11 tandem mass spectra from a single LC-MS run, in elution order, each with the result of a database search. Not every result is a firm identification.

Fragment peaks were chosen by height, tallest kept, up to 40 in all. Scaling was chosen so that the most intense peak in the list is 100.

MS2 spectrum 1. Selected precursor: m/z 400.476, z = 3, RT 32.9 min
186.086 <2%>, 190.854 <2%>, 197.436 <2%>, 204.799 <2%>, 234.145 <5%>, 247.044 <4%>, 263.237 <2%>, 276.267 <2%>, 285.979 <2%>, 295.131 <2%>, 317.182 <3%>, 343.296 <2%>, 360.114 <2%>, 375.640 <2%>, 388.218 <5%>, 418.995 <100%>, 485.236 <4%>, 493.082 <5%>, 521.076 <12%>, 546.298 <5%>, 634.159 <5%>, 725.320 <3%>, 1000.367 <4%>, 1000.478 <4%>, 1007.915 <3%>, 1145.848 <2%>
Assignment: not identified

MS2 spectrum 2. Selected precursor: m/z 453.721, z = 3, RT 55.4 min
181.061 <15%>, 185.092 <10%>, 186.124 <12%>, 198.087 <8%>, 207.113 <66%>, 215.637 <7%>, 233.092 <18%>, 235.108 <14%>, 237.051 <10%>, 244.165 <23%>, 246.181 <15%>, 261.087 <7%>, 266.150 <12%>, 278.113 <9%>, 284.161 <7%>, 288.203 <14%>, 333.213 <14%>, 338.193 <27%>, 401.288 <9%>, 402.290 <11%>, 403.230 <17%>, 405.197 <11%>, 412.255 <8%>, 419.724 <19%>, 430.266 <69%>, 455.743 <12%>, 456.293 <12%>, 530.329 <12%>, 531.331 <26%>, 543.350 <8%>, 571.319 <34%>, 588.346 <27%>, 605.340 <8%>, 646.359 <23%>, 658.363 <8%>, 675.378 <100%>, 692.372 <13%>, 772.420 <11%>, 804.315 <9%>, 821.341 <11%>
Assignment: no confident match

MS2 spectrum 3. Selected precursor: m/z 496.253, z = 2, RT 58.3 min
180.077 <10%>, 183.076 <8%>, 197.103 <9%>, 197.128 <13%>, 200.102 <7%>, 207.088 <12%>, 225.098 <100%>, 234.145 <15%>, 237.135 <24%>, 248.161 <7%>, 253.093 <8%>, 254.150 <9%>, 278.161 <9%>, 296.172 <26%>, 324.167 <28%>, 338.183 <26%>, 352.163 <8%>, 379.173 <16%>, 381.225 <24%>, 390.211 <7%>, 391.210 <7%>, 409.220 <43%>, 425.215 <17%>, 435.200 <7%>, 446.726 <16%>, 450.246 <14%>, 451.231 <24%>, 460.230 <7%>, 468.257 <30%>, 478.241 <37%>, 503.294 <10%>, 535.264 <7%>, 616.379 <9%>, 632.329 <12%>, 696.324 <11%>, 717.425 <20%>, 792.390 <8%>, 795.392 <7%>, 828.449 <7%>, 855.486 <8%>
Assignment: unknown

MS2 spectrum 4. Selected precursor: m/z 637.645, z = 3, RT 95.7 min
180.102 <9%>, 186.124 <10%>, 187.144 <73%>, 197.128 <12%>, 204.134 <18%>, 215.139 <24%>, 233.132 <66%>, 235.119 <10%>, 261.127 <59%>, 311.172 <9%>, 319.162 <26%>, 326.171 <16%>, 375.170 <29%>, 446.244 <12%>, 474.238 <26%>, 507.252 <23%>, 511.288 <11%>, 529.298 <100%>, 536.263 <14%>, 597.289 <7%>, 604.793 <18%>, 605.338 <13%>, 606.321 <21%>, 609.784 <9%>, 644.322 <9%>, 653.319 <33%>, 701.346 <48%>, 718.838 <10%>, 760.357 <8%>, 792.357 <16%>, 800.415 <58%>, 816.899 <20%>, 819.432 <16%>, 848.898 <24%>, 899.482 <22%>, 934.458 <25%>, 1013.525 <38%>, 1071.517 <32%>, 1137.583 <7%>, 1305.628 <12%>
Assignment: TLLM[Oxidation]MPHHDNVVSTSGR (95%); alternatively TLLMM[Oxidation]PHHDNVVSTSGR (5%)
The doubt is over which residue is modified.
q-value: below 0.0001
Order not fixed by the main ion series: T1-L2, M5-P6, N10-V11, S13-R17
Ion assignments, taking the likeliest candidate: {"187.144": "a2", "197.128": "b2-H2O", "215.139": "b2", "507.252": "y5", "536.263": "y10(2+)", "604.793": "y11(2+)", "606.321": "y6", "718.838": "y13(2+)", "760.357": "y14-CH4SO(2+)", "792.357": "y14(2+)", "816.899": "y15-CH4SO(2+)", "819.432": "y8", "848.898": "y15(2+)", "934.458": "y9", "1071.517": "y10"}
Looks chimeric with: M[Oxidation]LNVVGDPIDGK (2+), giving y2 204.134, b2 261.127, y3 319.162, b3 375.170, b4 474.238, y5 529.298, y6 644.322, y7 701.346, y8 800.415, y9 899.482, y10 1013.525

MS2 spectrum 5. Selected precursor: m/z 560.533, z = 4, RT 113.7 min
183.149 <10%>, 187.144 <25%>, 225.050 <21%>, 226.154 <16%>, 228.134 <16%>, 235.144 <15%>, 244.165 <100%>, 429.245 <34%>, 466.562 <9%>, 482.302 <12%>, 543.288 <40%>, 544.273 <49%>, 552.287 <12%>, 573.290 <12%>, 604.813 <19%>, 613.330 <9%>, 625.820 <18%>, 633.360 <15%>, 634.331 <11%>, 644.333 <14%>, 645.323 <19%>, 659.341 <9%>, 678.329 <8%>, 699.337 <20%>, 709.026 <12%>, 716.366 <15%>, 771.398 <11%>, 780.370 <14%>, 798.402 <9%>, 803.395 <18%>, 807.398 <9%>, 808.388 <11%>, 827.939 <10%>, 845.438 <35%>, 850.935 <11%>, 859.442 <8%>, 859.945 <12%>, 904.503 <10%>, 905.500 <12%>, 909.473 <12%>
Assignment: NGSYVLHRPLFM[Oxidation]YTNGQPK picked at isotope +1 (90%)
Order not fixed by the main ion series: N1-V5, L6-M12, G16-Q17, P18-K19
Ion assignments: {"226.154": "y2-H2O", "244.165": "y2", "429.245": "y4", "543.288": "y5", "573.290": "y14(3+)", "644.333": "y6", "716.366": "b12(2+)", "807.398": "y7", "850.935": "y14-NH3(2+)", "859.442": "y14(2+)", "859.945": "y14(2+) isotope", "909.473": "b8-H2O"}

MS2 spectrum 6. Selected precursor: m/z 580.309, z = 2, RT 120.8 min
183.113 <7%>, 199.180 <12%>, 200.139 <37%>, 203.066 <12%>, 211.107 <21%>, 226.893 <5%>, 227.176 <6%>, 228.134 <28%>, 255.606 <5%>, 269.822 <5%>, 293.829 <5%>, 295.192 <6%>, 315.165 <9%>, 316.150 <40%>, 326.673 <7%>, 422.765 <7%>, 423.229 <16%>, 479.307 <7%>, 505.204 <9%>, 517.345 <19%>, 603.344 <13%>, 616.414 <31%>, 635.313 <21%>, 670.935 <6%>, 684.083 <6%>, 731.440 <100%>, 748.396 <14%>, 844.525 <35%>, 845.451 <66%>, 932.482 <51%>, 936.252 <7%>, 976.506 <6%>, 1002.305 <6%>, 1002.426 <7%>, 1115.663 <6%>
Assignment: unidentified

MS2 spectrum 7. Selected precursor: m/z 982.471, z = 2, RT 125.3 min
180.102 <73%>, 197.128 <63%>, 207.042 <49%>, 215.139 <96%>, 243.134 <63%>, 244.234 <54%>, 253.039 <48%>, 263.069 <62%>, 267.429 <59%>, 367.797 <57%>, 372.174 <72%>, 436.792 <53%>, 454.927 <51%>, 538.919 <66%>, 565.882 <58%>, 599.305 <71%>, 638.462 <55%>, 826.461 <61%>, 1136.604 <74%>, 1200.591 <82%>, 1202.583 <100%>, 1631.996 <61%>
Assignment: unknown

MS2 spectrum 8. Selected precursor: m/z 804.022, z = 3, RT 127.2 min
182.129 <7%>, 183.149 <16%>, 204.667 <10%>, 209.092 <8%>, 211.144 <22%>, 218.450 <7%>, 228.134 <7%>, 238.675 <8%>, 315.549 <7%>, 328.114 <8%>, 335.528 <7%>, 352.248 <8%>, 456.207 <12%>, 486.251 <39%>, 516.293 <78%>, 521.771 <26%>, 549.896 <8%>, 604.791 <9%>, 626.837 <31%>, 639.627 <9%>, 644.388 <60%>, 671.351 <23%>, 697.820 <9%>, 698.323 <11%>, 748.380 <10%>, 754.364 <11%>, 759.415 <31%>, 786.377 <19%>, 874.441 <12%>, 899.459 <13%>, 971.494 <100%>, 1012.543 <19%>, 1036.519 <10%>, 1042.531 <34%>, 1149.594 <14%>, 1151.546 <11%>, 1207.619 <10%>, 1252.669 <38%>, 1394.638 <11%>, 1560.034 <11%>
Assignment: unknown

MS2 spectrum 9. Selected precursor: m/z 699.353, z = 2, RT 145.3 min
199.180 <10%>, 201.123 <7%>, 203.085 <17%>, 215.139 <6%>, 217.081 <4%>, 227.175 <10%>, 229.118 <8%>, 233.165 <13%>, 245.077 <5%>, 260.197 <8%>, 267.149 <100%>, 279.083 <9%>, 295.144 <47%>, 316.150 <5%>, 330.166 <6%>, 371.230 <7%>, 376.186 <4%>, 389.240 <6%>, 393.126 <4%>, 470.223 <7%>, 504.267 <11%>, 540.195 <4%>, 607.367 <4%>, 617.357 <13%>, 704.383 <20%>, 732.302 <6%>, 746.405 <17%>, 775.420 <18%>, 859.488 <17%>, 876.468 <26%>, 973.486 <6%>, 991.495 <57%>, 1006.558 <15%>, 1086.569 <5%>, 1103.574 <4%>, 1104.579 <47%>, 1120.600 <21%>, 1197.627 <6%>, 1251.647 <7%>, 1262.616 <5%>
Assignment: unidentified
Part of the spectrum fits: FFIDTASLDEIK (2+), giving y2 260.197, b2 295.144, y3 389.240, y4 504.267, y6 704.383, y7 775.420, y8 876.468, y9 991.495, y10 1104.579, y11 1251.647

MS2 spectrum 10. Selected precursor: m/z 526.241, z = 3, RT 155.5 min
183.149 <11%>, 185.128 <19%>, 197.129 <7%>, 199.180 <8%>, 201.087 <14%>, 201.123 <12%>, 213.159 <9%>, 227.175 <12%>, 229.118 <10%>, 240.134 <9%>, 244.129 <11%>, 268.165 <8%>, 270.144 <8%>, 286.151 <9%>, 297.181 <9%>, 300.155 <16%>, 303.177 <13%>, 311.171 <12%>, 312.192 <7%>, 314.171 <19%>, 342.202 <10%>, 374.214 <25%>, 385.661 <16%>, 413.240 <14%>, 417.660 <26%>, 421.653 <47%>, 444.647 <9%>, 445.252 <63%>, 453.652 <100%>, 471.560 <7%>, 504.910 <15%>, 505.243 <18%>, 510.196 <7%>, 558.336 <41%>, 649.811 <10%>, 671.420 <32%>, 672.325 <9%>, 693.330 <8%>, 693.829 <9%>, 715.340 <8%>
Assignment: none found

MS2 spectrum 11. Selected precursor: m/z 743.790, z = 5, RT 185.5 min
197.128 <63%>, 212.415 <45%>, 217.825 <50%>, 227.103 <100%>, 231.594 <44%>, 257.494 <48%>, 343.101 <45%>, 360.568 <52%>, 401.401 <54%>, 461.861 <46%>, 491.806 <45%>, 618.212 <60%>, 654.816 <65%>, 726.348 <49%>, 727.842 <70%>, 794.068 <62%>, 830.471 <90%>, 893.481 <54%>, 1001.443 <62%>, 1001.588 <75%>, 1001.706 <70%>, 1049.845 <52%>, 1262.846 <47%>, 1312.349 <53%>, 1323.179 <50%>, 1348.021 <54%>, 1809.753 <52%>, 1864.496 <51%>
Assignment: none found

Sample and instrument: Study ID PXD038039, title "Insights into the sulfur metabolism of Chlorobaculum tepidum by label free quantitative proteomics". In terms of species, the sample is from Chlorobaculum tepidum TLS. Lysis in S-TRAP buffer, TCEP/IAA, S-TRAP digestion, C18 desalting; nanoLC (C18, 45 min gradient for globules, 180 min for cells) on Orbitrap Fusion Lumos, DDA, HCD. Recorded for this sample: material: whole cell lysate; time: 40 hours post incubation. Proteins were proteolysed with trypsin. Method used for fragmentation: HCD.